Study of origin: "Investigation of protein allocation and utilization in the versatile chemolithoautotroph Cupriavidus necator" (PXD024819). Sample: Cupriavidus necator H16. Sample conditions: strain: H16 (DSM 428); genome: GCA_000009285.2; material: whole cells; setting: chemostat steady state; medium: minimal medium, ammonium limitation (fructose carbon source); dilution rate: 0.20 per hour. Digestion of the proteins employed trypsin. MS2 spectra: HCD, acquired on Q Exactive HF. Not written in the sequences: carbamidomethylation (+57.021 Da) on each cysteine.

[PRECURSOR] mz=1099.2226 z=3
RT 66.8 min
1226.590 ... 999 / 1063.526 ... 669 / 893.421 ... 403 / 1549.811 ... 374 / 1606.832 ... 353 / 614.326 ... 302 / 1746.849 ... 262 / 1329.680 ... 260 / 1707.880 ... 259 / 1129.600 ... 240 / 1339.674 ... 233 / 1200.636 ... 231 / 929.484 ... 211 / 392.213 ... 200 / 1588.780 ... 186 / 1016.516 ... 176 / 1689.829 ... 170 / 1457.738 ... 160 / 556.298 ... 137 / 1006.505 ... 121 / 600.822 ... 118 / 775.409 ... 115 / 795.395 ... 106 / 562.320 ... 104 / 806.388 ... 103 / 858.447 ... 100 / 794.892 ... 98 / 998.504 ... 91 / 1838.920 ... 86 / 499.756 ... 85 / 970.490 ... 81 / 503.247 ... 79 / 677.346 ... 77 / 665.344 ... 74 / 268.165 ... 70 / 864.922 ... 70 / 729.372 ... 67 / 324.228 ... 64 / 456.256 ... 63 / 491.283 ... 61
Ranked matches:
  RAVEGTPFASLAEQMTGPLIYGISEDAVSSAK [0.99]
Monoisotopic mass: 3294.6442 Da; Mass error: +0.5 ppm; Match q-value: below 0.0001; Species: Cupriavidus necator; Measured neutral mass: 3294.646 Da; Order not fixed by the main ion series: R1-E4, G5-T6, P7-F8, P18-L19, S29-K32
Ions assigned: 268.165 is int(GPL), 324.228 is int(PLI), 392.213 is y4, 456.256 is b4, 491.283 is y5, 499.756 is b10-H2O++, 556.298 is b11-H2O++, 562.320 is y6, 600.822 is b12++, 614.326 is b6, 665.344 is b13++, 677.346 is y7, 729.372 is b14++, 775.409 is y15++, 794.892 is b15++, 795.395 is b15++ iso1, 806.388 is y8, 858.447 is b8, 864.922 is b17-H2O++, 893.421 is y9, 929.484 is b9, 970.490 is b19-NH3++, 998.504 is b10-H2O, 1006.505 is y10, 1016.516 is b10, 1063.526 is y11, 1129.600 is b11, 1200.636 is b12, 1226.590 is y12, 1329.680 is b13, 1339.674 is y13, 1457.738 is b14, 1549.811 is y15, 1588.780 is b15, 1606.832 is y16, 1689.829 is b16, 1707.880 is y17, 1746.849 is b17, 1838.920 is y18